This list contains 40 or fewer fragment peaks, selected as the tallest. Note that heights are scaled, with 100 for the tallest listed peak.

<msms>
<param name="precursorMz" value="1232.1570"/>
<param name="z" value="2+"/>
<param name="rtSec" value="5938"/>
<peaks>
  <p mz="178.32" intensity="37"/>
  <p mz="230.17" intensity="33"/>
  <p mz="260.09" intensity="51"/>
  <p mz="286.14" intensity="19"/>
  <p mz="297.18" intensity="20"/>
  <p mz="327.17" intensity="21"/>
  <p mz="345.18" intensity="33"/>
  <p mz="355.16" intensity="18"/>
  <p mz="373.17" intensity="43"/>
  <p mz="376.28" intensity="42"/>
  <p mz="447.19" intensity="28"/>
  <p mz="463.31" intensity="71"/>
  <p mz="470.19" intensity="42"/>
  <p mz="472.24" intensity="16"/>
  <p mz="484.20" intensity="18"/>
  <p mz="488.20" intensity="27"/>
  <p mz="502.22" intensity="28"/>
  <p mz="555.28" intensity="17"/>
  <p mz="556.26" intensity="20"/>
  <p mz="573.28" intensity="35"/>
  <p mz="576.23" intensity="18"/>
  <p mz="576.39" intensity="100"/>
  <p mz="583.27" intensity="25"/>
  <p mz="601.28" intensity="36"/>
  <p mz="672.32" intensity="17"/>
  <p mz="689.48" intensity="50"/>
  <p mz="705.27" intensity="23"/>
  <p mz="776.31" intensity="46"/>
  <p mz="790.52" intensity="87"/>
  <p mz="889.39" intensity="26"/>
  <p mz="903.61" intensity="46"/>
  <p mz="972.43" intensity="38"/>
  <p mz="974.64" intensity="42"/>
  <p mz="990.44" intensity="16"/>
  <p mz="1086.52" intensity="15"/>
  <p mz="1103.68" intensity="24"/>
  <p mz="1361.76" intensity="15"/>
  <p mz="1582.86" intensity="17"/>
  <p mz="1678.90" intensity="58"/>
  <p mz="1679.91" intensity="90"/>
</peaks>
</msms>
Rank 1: EVSDGIIAPGYEEEALTILSK(+229.16)
Confidence in the match: 0.98
Formula: C107[13C]4H180N23[15N]O38 | Theoretical neutral mass: 2462.2995 Da | Error: -0.0 ppm | Matched intensity: 70% | Backbone bonds with an ion: 11 of 20 | Order not fixed by the main ion series: E1-G5, I7-A8, P9-E13
Fragment ions: 576.39 = y3, 1679.91 = y13 13C, 790.52 = y5, 463.31 = y2, 1678.90 = y13, 260.09 = internal SDG, 689.48 = y4, 903.61 = y6, 373.17 = internal SDGI, 974.64 = y7, 376.28 = y1, 470.19 = b5-18, 601.28 = b6, 573.28 = a6, 230.17 = whole tag, 447.19 = internal PGYE, 488.20 = b5, 583.27 = b6-18, 1103.68 = y8, 705.27 = internal PGYEEE, 286.14 = internal DGI, 576.23 = internal PGYEE

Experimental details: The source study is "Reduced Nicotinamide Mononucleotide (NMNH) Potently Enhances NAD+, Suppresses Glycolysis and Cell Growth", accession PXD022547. The origin of the sample is Homo sapiens. Sample details: material: cultured cells. Digest: trypsin. Note that the data were acquired on Orbitrap Fusion Lumos with HCD fragmentation.